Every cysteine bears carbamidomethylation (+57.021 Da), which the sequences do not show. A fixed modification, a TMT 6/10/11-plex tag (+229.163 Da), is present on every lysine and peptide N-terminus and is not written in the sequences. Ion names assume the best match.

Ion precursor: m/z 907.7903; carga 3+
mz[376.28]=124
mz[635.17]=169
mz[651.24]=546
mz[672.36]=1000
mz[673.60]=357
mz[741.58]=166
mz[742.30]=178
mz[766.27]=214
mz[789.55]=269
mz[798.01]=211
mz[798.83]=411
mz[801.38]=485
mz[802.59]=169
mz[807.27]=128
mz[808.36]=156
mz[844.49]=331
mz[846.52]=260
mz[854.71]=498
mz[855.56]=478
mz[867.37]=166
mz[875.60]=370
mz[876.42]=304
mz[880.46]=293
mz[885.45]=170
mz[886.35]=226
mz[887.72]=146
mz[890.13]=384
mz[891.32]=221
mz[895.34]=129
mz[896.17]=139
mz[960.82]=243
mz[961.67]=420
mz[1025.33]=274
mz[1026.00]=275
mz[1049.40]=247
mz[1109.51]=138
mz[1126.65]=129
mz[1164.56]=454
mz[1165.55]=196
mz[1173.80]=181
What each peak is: y1 at 376.28, b3 at 635.17, y4 at 672.36, b12-H2O++ at 789.55, y5 at 801.38, b13++ at 854.71, b15++ at 960.82, b16++ at 1025.33, b18++ at 1109.51, y8 at 1126.65, b19-H2O++ at 1164.56, b19++ or y19-NH3++ at 1173.80
Matches:
  EM(ox)EEESTDDNGILVLEPAQK (highly likely, 90%)
PTMs: oxidation on M2
Chemical formula: C109[13C]8H191N25[15N]2O44S
Calculated mass: 2720.3468 Da
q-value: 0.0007
Stretches of unproven order: E1-E3, E4-I12, V14-L15, P17-A18

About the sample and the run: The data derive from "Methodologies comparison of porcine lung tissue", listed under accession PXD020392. The sample was sourced from Sus scrofa domesticus. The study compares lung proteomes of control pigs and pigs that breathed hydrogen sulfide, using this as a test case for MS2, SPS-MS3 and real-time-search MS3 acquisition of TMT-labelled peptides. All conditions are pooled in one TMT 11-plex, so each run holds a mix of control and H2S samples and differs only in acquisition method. Recorded for this sample: material: lung tissue; tmt mix: control and hydrogen sulfide inhalation lung samples; fraction: fraction 4. The peptides come from proteins digested with trypsin. The spectra come from Orbitrap Fusion Lumos, and fragmentation was by CID. Fragments were measured at unit resolution, so match them within 0.5 m/z.